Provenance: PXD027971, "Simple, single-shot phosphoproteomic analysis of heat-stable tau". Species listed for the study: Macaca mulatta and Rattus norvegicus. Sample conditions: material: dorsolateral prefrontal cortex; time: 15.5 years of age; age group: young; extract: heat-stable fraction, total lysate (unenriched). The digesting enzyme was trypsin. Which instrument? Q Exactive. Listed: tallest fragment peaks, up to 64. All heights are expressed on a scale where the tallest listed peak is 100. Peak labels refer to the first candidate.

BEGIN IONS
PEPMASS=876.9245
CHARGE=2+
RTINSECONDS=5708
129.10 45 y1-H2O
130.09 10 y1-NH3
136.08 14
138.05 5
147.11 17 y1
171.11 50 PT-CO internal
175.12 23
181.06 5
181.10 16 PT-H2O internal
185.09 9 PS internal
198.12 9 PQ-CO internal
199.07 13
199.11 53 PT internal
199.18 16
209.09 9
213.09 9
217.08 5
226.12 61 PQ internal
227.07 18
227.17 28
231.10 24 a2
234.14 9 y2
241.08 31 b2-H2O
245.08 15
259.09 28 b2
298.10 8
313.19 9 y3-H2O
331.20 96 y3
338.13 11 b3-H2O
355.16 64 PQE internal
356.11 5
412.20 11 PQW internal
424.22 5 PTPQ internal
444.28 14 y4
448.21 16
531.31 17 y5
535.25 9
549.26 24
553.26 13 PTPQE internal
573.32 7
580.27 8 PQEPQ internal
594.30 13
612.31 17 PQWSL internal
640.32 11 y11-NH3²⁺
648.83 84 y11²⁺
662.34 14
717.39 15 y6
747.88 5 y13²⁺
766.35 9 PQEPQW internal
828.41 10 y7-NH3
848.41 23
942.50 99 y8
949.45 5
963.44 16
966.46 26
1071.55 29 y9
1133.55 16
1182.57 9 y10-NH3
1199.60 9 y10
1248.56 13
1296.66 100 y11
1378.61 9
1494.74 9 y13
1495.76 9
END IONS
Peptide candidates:
1) EEPTPQEPQWSLPSK (prob. 99%)
Modified residues: none
Chemical formula: C78H117N19O27
Explained intensity: 73%
Backbone bonds with an ion: 11 of 14
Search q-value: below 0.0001
Neutral mass: 1751.834 Da